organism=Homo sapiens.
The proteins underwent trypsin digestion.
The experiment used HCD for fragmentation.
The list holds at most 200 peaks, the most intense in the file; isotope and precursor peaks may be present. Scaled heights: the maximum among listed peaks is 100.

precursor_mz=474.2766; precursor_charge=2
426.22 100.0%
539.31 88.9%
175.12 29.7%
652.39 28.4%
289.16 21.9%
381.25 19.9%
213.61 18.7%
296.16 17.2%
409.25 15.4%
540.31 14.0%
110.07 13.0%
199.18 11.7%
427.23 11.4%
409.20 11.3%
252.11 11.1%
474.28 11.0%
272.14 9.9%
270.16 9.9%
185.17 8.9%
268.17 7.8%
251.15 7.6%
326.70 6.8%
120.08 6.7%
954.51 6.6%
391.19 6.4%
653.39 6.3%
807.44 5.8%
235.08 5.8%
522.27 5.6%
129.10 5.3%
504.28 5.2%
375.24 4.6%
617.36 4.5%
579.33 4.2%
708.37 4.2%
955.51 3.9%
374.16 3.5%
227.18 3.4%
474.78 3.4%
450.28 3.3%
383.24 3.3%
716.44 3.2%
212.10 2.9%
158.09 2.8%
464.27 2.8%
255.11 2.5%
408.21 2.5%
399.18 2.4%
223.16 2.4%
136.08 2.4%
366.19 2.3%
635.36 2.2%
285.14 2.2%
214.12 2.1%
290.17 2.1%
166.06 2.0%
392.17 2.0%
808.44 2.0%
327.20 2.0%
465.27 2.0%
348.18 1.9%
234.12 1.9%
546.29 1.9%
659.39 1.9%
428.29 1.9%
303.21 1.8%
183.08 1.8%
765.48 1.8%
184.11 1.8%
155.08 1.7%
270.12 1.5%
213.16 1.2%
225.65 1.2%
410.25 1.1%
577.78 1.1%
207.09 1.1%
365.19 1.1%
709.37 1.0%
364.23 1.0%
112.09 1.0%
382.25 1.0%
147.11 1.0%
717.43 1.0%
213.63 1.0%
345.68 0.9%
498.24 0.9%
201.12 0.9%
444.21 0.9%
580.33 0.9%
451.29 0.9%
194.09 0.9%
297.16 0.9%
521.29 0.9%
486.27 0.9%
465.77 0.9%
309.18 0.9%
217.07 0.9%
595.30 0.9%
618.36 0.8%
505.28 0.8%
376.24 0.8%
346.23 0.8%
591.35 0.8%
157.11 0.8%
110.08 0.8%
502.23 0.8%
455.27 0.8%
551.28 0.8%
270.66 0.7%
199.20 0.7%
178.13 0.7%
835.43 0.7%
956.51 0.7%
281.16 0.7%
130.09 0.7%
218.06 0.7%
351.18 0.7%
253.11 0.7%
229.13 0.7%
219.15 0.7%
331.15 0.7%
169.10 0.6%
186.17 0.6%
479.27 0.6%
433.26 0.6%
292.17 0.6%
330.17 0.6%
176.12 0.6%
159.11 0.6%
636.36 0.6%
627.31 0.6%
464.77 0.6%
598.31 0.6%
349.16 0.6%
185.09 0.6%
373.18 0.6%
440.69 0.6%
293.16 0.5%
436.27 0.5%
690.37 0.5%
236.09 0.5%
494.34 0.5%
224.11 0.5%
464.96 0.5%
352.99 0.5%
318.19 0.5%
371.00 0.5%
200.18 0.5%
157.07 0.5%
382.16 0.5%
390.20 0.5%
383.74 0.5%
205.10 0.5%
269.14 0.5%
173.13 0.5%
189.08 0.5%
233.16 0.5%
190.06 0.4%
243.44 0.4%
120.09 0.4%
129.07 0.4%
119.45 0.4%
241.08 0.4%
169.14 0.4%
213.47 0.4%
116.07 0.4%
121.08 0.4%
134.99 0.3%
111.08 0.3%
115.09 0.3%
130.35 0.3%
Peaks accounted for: 175.12 -> y1 | 289.16 -> y2 | 426.22 -> y3 | 539.31 -> y4 | 270.16 -> y4++ | 652.39 -> y5 | 326.70 -> y5++ | 765.48 -> y6 | 383.24 -> y6++ | 183.08 -> b2 | 296.16 -> b3 | 409.25 -> b4 | 659.39 -> b6 | 157.11 -> y1-H2O | 158.09 -> y1-NH3 | 272.14 -> y2-NH3 | 408.21 -> y3-H2O | 409.20 -> y3-NH3 | 521.29 -> y4-H2O | 635.36 -> y5-NH3 | 318.19 -> y5-NH3++ | 155.08 -> a2 | 268.17 -> a3 | 381.25 -> a4 | 474.28 -> precursor++ | 199.18 -> int LL-CO | 223.16 -> int IH-CO | 224.11 -> int HN-CO | 227.18 -> int LL | 251.15 -> int IH | 252.11 -> int HN | 364.23 -> int LIH | 365.19 -> int IHN | 110.07 -> Imm-H | 112.09 -> Imm-R-NH3 | 111.08 -> Imm-H iso1 | 176.12 -> y1 iso1 | 200.18 -> int LL-CO iso1 | 253.11 -> int HN iso1 | 270.66 -> y4++ iso1 | 290.17 -> y2 iso1 | 297.16 -> b3 iso1 | 327.20 -> y5++ iso1 | 382.25 -> a4 iso1 | 410.25 -> b4 iso1 | 427.23 -> y3 iso1 | 474.78 -> precursor++ iso1 | 540.31 -> y4 iso1 | 636.36 -> y5-NH3 iso1 | 653.39 -> y5 iso1
Suggested sequence: [Gln->pyro-Glu]-QALLIHNR (0.99)
Mods: cyclisation to pyroglutamate on the N-terminus | Theoretical neutral mass: 946.5348 Da | Matched intensity: 71% | Backbone bonds with an ion: 6 of 7 | Protein match: NEDD4-like E3 ubiquitin-protein ligase WWP1 (WWP1, Q9H0M0) | Residues the ladder does not order: Q1-A2